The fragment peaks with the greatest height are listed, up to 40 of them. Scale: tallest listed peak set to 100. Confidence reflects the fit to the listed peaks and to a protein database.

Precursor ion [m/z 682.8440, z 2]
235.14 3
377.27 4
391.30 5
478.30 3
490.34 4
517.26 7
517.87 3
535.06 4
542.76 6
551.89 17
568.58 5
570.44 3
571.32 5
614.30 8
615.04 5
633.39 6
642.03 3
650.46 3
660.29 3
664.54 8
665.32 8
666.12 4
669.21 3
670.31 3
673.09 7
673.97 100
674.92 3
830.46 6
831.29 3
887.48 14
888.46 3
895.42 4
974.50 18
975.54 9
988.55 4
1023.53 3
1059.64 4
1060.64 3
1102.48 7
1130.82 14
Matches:
* VYQSGPNEITTR (confidence 0.99)
Modified residues: none
Elemental formula: C58H93N17O21
Theoretical neutral mass: 1363.6732 Da
Precursor mass error: +0.2 ppm
Explained intensity: 68%
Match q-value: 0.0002
Species: Ceratopteris richardii
Observed mass: 1363.673 Da
Order not shown by the fragments: P6-E8, T10-R12
Assigned peaks:
235.14 3 a2
377.27 4 y3
391.30 5 b3
478.30 3 b4
490.34 4 y4
517.26 7 b5-H2O
517.87 3 ?
535.06 4 ?
542.76 6 ?
551.89 17 y10 2+
568.58 5 ?
570.44 3 ?
571.32 5 ?
614.30 8 b6-H2O
615.04 5 ?
633.39 6 y11 2+
642.03 3 ?
650.46 3 ?
660.29 3 ?
664.54 8 ?
665.32 8 ?
666.12 4 ?
669.21 3 ?
670.31 3 ?
673.09 7 ?
673.97 100 p-H2O 2+
674.92 3 ?
830.46 6 y7
831.29 3 y7 M+1
887.48 14 y8
888.46 3 y8 M+1
895.42 4 ?
974.50 18 y9
975.54 9 y9 M+1
988.55 4 b9
1023.53 3 ?
1059.64 4 ?
1060.64 3 ?
1102.48 7 y10
1130.82 14 ?

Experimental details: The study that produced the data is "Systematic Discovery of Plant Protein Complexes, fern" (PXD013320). The specimen is from Ceratopteris richardii. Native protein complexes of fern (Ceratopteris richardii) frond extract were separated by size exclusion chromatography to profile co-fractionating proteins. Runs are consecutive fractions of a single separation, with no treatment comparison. The sample: run type: fraction series; material: frond extract; extract: native extract, size exclusion chromatography. Peptides were produced with trypsin as the protease. Instrument | Orbitrap Fusion. Fragments were measured at unit resolution, so match them within 0.5 m/z.